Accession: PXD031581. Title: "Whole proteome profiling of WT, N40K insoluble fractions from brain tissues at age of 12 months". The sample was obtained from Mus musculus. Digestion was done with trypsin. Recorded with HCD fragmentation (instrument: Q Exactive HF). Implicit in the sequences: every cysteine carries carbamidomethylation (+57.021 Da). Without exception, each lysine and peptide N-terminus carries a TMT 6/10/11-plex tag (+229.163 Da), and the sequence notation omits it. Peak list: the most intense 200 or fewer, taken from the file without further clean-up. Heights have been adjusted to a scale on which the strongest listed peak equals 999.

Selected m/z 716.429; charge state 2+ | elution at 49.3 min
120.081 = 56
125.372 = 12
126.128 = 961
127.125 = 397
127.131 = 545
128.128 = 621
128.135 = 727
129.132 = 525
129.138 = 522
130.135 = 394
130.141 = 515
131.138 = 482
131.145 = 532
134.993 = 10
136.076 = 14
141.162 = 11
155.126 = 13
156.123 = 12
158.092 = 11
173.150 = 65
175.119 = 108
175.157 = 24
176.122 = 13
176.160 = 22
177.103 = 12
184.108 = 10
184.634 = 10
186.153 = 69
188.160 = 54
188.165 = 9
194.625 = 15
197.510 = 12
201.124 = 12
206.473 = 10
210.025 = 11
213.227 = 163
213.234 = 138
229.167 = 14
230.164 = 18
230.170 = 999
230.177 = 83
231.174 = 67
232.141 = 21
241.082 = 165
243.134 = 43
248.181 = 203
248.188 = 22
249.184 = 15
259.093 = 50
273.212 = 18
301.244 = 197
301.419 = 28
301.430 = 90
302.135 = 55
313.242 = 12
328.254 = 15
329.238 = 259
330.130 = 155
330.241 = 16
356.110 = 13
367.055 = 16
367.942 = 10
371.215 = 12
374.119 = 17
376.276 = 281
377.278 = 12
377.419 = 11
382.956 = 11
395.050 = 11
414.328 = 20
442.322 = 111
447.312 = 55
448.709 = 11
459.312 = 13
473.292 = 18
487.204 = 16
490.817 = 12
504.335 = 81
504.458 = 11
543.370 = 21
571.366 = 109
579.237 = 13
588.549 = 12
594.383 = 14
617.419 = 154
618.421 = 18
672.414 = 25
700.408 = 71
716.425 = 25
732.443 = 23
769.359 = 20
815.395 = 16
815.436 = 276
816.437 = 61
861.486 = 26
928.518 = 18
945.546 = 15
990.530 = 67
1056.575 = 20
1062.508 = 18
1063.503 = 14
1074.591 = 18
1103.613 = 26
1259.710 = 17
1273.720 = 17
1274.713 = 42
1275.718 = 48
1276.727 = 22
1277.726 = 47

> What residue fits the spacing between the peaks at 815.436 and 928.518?
Gap: 113.082 | Match: leucine or isoleucine (L/I) | Residue mass: 113.084

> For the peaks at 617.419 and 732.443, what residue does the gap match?
Observed 115.024, residue mass 115.027, matched to aspartate (D).

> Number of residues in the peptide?
8 amino acid residues.

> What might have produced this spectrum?
VLEEDLQK
Reliability: firm
Next best: none

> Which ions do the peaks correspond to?
  126.128 reporter ion
  127.125 reporter ion
  127.131 reporter ion
  128.128 reporter ion
  128.135 reporter ion
  129.132 reporter ion
  129.138 reporter ion
  130.135 reporter ion
  130.141 reporter ion
  131.138 reporter ion
  131.145 reporter ion
  230.170 cleaved tag
  231.174 cleaved tag iso1
  301.244 a1
  329.238 b1
  330.241 b1 iso1
  356.110 internal EED-18
  374.119 internal EED
  376.276 y1
  377.278 y1 iso1
  414.328 a2
  442.322 b2
  487.204 internal LEED
  504.335 y2
  543.370 a3
  571.366 b3
  617.419 y3
  618.421 y3 iso1
  672.414 a4
  700.408 b4
  716.425 precursor^2
  732.443 y4
  815.436 b5
  816.437 b5 iso1
  861.486 y5
  928.518 b6
  990.530 y6
  1056.575 b7
  1103.613 y7

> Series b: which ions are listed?
b1, b2, b3, b4, b5, b6 and b7.

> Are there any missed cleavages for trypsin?
No site was missed.

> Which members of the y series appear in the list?
y1, y2, y3, y4, y5, y6 and y7.

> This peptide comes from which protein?
8-oxo-dGDP phosphatase NUDT18 (Nudt18, Q3U2V3), residues 300 to 307.